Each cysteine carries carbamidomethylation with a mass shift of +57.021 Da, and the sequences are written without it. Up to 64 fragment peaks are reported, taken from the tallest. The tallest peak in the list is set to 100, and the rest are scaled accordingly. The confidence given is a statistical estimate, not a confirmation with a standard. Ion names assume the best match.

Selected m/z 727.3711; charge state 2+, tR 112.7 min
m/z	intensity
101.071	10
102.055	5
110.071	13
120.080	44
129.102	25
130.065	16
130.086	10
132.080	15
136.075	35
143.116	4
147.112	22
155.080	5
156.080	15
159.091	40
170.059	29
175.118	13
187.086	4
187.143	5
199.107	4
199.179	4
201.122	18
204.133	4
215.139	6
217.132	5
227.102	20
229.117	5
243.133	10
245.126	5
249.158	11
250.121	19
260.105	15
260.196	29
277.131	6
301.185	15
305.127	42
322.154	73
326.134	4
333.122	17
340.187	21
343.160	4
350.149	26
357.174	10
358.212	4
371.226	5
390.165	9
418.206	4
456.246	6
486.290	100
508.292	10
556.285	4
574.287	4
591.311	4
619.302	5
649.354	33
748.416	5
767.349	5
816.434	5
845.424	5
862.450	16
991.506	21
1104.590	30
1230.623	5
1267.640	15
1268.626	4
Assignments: y4 486.290 | a2 322.154 | imm. W 159.091 | imm. Y 136.075 | y5 649.354 | y9 1104.590 | y2 260.196 | b2 350.149 | y1-H2O 129.102 | y1 147.112 | y8 991.506 | int. PEL 340.187 | int. PE 227.102 | int. LE 243.133 | int. LEN 357.174 | y1-NH3 130.086 | int. YPE 390.165 | int. LENV 456.246 | int. LE-CO 215.139 | y6 748.416 | imm. E 102.055 | y3-H2O 371.226 | int. PE-CO 199.107 | int. ENV 343.160
Likeliest peptide: WYLENVYPELK
Match probability: 99%
Chemical formula: C71H100N14O19
Calculated monoisotopic mass: 1452.7289 Da
Mass error: -0.9 ppm
Protein match: Polypeptide N-acetylgalactosaminyltransferase (MEDL_2919, A0A8S3PXW3)
Protein positions: 447-457
Taxon: Mytilus edulis
Observed mass: 1452.728 Da
Stretches of unproven order: W1-Y2, E4-N5, P8-E9

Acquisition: Taxon: Mytilus edulis. Sample details: material: digestive gland mitochondria; extract: phosphoprotein enrichment; treatment: normoxic control. Enzymatic digestion was performed using trypsin. Mass spectrometer used: Q Exactive.